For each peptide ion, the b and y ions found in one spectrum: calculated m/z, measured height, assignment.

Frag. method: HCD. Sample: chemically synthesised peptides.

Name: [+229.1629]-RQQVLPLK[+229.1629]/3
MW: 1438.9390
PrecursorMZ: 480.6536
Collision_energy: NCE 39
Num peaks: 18
193.639 40 b1^2
257.669 110 b2^2
293.710 210 y3^2
321.698 420 b3^2
371.232 440 b4^2
376.276 559 y1
386.271 50 b1
427.774 370 b5^2
476.301 130 b6^2
489.360 320 y2
514.330 110 b2
532.843 40 b7^2
586.413 999 y3
699.497 110 y4
741.457 130 b4
798.565 10 y5
854.541 110 b5
1064.678 10 b7

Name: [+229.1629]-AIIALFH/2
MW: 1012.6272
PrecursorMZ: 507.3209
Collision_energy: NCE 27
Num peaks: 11
156.077 999 y1
301.207 40 b1
303.145 310 y2
414.291 70 b2
416.229 40 y3
487.266 10 y4
527.375 110 b3
598.413 350 b4
600.350 20 y5
711.497 659 b5
858.565 529 b6

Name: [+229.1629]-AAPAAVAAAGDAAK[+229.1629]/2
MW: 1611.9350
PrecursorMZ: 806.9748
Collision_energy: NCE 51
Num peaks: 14
301.207 999 b1
372.244 519 b2
376.276 170 y1
447.313 80 y2
469.297 90 b3
518.350 120 y3
540.334 240 b4
611.371 200 b5
633.377 20 y4
690.398 30 y5
710.440 60 b6
761.435 20 y6
781.477 30 b7
832.473 20 y7

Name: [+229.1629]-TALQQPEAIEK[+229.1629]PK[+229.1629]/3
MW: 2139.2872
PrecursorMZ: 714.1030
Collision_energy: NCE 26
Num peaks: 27
331.218 120 b1
376.276 40 y1
402.255 110 b2
415.797 360 y3^2
473.328 559 y2
480.318 140 y4^2
515.339 190 b3
536.860 110 y5^2
572.379 330 y6^2
643.398 230 b4
685.426 719 y8^2
749.456 180 y9^2
771.456 519 b5
813.485 170 y10^2
830.586 100 y3
834.490 999 b11^2
870.027 150 y11^2
883.017 30 b12^2
905.546 190 y12^2
959.629 180 y4
997.552 110 b7
1068.589 90 b8
1072.713 60 y5
1143.750 50 y6
1181.673 60 b9
1310.715 120 b10
1369.846 110 y8

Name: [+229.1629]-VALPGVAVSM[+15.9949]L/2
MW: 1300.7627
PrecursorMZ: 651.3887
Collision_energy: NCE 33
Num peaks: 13
279.137 410 y2
329.239 80 b1
366.169 549 y3
400.276 160 b2
465.238 60 y4
513.360 869 b3
536.275 50 y5
667.434 450 b5
766.502 629 b6
789.417 50 y8
837.540 999 b7
936.608 500 b8
1023.640 150 b9

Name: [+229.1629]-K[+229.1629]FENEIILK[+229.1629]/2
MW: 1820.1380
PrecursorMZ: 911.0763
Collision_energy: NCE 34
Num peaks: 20
376.276 979 y1
489.295 60 b4^2
489.360 689 y2
553.816 649 b5^2
587.428 709 b1
602.444 450 y3
610.358 360 b6^2
666.900 170 b7^2
715.528 210 y4
734.497 170 b2
844.570 90 y5
863.539 300 b3
958.613 190 y6
977.582 350 b4
1087.656 70 y7
1106.625 999 b5
1219.709 729 b6
1234.724 250 y8
1332.793 569 b7
1445.877 270 b8

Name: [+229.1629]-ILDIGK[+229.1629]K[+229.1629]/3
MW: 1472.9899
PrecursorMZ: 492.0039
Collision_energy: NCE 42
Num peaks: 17
343.254 879 b1
367.270 40 y2^2
376.276 569 y1
395.781 210 y3^2
452.323 899 y4^2
456.338 240 b2
509.837 230 y5^2
549.868 50 b6^2
566.379 460 y6^2
571.365 999 b3
684.449 110 b4
733.534 20 y2
741.471 70 b5
790.555 120 y3
903.639 50 y4
1018.666 50 y5
1131.750 30 y6

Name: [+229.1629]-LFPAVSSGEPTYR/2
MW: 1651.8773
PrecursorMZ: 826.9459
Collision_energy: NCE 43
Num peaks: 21
175.119 280 y1
338.182 90 y2
343.254 999 b1
439.230 20 y3
490.323 400 b2
536.283 500 y4
587.375 40 b3
658.413 190 b4
665.325 20 y5
722.347 50 y6
757.481 60 b5
809.379 30 y7
844.513 20 b6
896.411 90 y8
931.545 20 b7
988.567 20 b8
995.479 50 y9
1066.516 50 y10
1117.609 40 b9
1163.569 250 y11
1310.638 70 y12

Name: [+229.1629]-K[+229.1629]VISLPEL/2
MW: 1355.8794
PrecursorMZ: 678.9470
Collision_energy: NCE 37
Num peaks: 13
132.102 10 y1
261.145 40 y2
358.197 330 y3
443.810 999 b4^2
471.281 10 y4
500.352 400 b5^2
548.878 40 b6^2
587.428 140 b1
613.400 120 b7^2
686.497 120 b2
799.581 120 b3
886.613 240 b4
999.697 90 b5

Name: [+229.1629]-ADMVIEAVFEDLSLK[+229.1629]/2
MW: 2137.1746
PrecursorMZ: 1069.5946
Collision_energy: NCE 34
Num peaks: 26
301.207 200 b1
376.276 789 y1
416.234 889 b2
489.360 380 y2
547.275 639 b3
576.392 370 y3
646.343 999 b4
689.476 659 y4
759.427 579 b5
804.503 260 y5
888.470 719 b6
933.545 280 y6
959.507 809 b7
1058.575 649 b8
1080.614 539 y7
1179.682 240 y8
1205.644 140 b9
1250.719 350 y9
1334.686 150 b10
1379.762 430 y10
1449.713 410 b11
1492.846 380 y11
1562.797 90 b12
1591.914 110 y12
1649.829 80 b13
1722.955 170 y13

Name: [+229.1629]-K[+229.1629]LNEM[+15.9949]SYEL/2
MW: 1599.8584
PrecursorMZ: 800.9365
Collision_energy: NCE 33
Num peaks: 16
132.102 26 y1
261.145 52 y2
424.208 26 y3
472.302 441 b4^2
511.240 13 y4
545.820 350 b5^2
587.428 182 b1
589.336 571 b6^2
670.868 545 b7^2
700.512 78 b2
735.389 999 b8^2
814.555 78 b3
943.598 117 b4
1090.633 26 b5
1177.665 26 b6
1340.728 13 b7

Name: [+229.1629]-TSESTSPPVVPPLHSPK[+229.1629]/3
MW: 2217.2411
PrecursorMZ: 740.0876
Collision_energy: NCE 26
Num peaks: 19
349.213 30 y4^2
376.276 10 y1
454.282 30 y6^2
473.328 100 y2
502.808 999 y7^2
547.292 10 b3
552.342 50 y8^2
560.361 80 y3
697.419 50 y4
698.929 40 y11^2
735.372 30 b5
810.503 10 y5
822.404 200 b6
829.951 20 b14^2
873.467 20 b15^2
907.556 70 y6
1004.609 170 y7
1115.578 80 b9
1214.647 210 b10

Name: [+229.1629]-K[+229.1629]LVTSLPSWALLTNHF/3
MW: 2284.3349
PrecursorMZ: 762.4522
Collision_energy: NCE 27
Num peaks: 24
303.145 290 y2
350.760 50 b2^2
400.294 160 b3^2
417.188 140 y3
450.818 110 b4^2
494.334 270 b5^2
518.236 150 y4
550.876 999 b6^2
593.306 150 y10^2
631.320 110 y5
642.918 160 b8^2
735.958 120 b9^2
744.404 100 y6
771.476 679 b10^2
815.441 70 y7
828.018 460 b11^2
884.560 200 b12^2
935.084 120 b13^2
987.660 40 b5
992.106 110 b14^2
1001.520 40 y8
1088.552 40 y9
1100.744 130 b6
1185.605 260 y10